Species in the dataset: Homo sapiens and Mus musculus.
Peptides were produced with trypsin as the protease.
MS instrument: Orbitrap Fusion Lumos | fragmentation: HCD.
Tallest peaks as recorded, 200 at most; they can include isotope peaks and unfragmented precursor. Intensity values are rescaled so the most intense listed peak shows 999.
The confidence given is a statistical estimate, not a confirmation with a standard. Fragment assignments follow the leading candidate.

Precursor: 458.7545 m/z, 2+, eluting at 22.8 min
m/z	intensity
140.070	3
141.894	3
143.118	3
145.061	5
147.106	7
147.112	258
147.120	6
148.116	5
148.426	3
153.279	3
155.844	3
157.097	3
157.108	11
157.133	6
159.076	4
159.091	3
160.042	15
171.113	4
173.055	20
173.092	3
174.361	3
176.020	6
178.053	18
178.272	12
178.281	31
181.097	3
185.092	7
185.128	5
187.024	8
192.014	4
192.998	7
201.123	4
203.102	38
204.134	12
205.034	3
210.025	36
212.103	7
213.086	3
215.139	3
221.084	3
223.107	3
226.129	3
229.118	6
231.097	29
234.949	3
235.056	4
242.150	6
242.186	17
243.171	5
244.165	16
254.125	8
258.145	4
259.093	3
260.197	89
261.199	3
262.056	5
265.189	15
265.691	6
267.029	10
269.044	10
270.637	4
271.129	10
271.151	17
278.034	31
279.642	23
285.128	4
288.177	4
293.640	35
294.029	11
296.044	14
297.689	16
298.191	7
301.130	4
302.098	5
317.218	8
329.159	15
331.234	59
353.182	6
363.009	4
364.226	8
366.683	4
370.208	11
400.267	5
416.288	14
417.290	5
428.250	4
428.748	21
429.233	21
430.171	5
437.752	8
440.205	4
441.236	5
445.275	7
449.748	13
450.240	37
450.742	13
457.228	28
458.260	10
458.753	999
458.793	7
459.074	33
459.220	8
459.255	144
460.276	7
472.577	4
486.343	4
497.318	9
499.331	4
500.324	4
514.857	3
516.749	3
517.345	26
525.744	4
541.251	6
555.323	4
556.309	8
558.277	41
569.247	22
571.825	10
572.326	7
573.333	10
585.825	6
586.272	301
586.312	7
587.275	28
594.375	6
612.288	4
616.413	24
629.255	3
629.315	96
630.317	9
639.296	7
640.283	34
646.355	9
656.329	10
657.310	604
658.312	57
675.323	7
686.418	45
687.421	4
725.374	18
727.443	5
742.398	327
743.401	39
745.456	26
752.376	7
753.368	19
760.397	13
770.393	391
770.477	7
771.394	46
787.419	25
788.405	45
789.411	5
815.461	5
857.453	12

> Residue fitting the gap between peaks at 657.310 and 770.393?
Observed 113.083, residue mass 113.084, matched to leucine or isoleucine (L/I).

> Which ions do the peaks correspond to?
| m/z | ion |
|---|---|
| 147.112 | y1 +K |
| 260.197 | y2 +L |
| 331.234 | y3 +A |
| 646.355 | y5 +WE |
| 760.397 | y6 +N |
| 271.151 | b2 +RN |
| 586.272 | b4 +WE |
| 293.640 | b4^2 |
| 657.310 | b5 +A |
| 329.159 | b5^2 |
| 770.393 | b6 +L |
| 242.186 | y2-H2O |
| 243.171 | y2-NH3 |
| 254.125 | b2-NH3 |
| 440.205 | b3-NH3 |
| 569.247 | b4-NH3 |
| 285.128 | b4-NH3^2 |
| 639.296 | b5-H2O |
| 640.283 | b5-NH3 |
| 752.376 | b6-H2O |
| 753.368 | b6-NH3 |
| 429.233 | a3 |
| 558.277 | a4 |
| 629.315 | a5 |
| 742.398 | a6 |
| 449.748 | precursor-H2O^2 |
| 450.240 | precursor-NH3^2 |
| 458.753 | precursor^2 |
| 157.133 | internal AL-CO |
| 185.128 | internal AL |
| 301.130 | internal NW |
| 430.171 | internal NWE |
| 159.091 | imm W |
| 148.116 | y1 iso1 |
| 261.199 | y2 iso1 |
| 450.742 | precursor-NH3^2 iso1 |
| 587.275 | b4 iso1 |
| 630.317 | a5 iso1 |
| 658.312 | b5 iso1 |
| 743.401 | a6 iso1 |
| 771.394 | b6 iso1 |

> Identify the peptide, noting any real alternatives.
RNWEALK - secure

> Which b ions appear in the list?
b2, b4, b5 and b6.

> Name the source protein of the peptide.
Pre-mRNA-processing factor 40 homolog A (PRPF40A, O75400, Homo sapiens), residues 529 to 535; it is shared, with other genes numbering 1.